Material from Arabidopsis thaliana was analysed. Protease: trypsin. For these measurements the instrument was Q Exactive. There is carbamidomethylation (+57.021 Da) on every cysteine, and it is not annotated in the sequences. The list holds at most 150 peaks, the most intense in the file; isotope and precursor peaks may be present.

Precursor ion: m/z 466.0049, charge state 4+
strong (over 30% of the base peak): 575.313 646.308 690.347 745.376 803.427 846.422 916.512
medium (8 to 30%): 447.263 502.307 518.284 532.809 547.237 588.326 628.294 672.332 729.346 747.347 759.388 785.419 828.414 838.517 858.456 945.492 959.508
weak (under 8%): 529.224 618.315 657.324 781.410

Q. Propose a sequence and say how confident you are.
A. VTVSKDDTVILDGAGDKK
How sure: 99%

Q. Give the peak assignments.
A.
| m/z | ion |
|---|---|
| 690.35 | y7 |
| 803.43 | y8 |
| 575.31 | y6 |
| 846.42 | b8 |
| 745.38 | b7 |
| 916.51 | y9 |
| 828.41 | b8-H2O |
| 672.33 | y7-H2O |
| 447.26 | y4 |
| 945.49 | b9 |
| 785.42 | y8-H2O |
| 781.41 | y15++ |

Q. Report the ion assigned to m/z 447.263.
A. At m/z 447.263: y4, corresponding to the last 4 residues (GDKK), charge 1+.

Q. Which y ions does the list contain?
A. y4, y6, y7, y8, y9 and y15.